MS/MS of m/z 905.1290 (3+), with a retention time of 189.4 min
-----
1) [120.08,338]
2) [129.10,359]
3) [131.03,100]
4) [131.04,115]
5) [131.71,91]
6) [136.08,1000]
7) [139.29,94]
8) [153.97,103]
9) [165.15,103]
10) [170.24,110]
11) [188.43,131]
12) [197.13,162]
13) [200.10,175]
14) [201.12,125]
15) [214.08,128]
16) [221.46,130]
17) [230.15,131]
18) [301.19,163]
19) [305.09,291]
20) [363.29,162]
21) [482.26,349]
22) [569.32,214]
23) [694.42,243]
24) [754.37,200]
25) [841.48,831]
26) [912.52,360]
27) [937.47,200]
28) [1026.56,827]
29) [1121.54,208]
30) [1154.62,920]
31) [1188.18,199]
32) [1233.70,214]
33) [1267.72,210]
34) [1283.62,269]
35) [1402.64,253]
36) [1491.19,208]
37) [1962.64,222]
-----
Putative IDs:
#1 SC[+57.0215]GLFQKLGEYYLQNAFLVAYTK [highly likely]
PTMs: carbamidomethylation on C2 | Molecular formula: C127H189N29O35S | Precursor mass error: +1.1 ppm | Taxon: Homo sapiens | Neutral mass: 2712.365 Da
Explained peaks: 120.08 imm F; 129.10 y1-H2O+; 136.08 imm Y; 230.15 y2-H2O+; 305.09 b3+; 482.26 y4+; 694.42 y6+; 841.48 y7+; 912.52 y8+; 1026.56 y9+; 1154.62 y10+; 1267.72 y11+; 1283.62 b11+

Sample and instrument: Organism of origin: Homo sapiens. Proteins were cut into peptides with trypsin. Precursor fragmentation: HCD.